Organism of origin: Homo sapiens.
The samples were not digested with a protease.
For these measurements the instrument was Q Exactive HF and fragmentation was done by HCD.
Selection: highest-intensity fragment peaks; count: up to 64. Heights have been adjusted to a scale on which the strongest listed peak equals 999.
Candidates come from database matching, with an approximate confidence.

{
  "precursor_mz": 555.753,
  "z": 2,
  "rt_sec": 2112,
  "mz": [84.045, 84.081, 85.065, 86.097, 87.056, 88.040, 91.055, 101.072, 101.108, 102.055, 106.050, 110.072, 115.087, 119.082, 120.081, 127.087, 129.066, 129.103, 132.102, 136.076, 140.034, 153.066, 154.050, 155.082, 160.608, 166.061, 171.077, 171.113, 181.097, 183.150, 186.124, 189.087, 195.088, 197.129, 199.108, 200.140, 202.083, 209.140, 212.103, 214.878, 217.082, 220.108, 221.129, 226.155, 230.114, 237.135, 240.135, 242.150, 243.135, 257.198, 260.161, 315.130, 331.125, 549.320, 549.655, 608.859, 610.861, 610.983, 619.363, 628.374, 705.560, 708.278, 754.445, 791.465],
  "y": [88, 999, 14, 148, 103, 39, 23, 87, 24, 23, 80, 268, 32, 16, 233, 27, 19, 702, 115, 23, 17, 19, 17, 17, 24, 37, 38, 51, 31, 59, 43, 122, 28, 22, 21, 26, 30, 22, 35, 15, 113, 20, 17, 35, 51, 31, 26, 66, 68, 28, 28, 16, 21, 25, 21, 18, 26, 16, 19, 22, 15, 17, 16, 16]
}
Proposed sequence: SENSTSGSTQL
Chance of being right: 90%
Molecular formula: C42H71N13O22
Intensity explained: 22%
Backbone bonds with an ion: 4 of 10
Organism: Homo sapiens
Neutral mass: 1109.491 Da
Order taken from the database: S1-E2, S4-T9
What each peak is:
84.045 imm E-H2O
86.097 imm L/I
87.056 imm N
101.072 imm Q
102.055 imm E
132.102 y1
189.087 a2
217.082 b2
242.150 y2-H2O
243.135 y2-NH3
260.161 y2
331.125 b3